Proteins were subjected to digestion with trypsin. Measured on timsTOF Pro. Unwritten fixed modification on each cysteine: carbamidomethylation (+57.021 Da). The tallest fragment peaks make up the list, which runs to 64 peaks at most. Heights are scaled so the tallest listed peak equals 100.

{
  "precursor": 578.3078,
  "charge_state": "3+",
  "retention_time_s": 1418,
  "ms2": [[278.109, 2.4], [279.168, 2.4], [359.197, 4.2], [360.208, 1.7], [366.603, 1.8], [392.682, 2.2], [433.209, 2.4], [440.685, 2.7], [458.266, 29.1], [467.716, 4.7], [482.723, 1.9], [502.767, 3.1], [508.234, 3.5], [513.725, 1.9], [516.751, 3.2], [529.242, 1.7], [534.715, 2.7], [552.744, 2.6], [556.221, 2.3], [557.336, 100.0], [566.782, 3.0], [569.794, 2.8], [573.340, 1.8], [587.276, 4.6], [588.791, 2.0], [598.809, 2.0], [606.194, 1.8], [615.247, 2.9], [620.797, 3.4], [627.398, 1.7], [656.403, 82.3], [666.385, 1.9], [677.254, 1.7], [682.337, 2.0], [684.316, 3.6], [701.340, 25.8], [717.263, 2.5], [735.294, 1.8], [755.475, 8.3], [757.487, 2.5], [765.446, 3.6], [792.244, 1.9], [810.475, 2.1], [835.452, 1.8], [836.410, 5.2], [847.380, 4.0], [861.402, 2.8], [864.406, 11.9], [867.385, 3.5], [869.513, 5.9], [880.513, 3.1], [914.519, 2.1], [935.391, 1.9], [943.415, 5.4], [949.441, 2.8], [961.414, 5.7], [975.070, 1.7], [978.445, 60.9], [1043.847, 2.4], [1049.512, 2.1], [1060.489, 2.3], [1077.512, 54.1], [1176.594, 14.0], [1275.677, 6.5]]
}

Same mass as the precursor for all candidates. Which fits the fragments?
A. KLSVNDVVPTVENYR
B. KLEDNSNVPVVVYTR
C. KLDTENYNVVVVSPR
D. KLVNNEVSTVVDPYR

C
How many b and y ions match? 0 for A, 0 for B, 13 for C and 0 for D.

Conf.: firm
Peaks accounted for:
  557.336 y_5
  656.403 y_6
  978.445 b_8
  1077.512 b_9
  458.266 b_4
  701.340 b_6
  1176.594 b_10
  864.406 b_7
  755.475 y_7
  1275.677 b_11
  869.513 y_8
  961.414 b_8-NH3
  836.410 a_7
  359.197 y_3
  847.380 b_7-NH3
  684.316 b_6-NH3
  279.168 y_5++
  278.109 internal NY
  1060.489 b_9-NH3
  1049.512 a_9
  588.791 b_10++